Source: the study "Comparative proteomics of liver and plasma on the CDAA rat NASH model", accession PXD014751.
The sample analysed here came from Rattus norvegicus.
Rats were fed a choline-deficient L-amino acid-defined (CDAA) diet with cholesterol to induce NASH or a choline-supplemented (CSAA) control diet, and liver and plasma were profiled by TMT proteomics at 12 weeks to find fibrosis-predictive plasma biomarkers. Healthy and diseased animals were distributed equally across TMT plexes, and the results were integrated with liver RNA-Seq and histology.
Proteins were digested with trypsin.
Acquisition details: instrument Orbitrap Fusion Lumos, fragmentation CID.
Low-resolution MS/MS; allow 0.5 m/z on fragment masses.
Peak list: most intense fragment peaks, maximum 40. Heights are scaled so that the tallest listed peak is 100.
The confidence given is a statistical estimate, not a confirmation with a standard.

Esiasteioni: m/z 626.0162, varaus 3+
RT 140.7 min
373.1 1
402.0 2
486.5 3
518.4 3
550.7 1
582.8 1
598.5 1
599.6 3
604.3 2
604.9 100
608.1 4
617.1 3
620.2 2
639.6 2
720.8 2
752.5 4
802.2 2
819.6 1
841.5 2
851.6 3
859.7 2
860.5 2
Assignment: (+229.16)-K(+229.16)M(+15.99)WDELPEVVR
Probability correct: 0.90
Modifications: a TMT 6/10/11-plex tag on the N-terminus, a TMT 6/10/11-plex tag on K1 and oxidation on M2
Calculated mass: 1875.0330 Da
Share of listed intensity explained: 12%
From protein: D-beta-hydroxybutyrate dehydrogenase, mitochondrial (Bdh1, P29147)
Measured neutral mass: 1875.027 Da
Fragment ions: b4^2 = 518.4, p-18^3 = 620.2, b6^2 = 639.6, b8^2 = 752.5, b9^2 = 802.2, y7 = 841.5, b10^2 = 851.6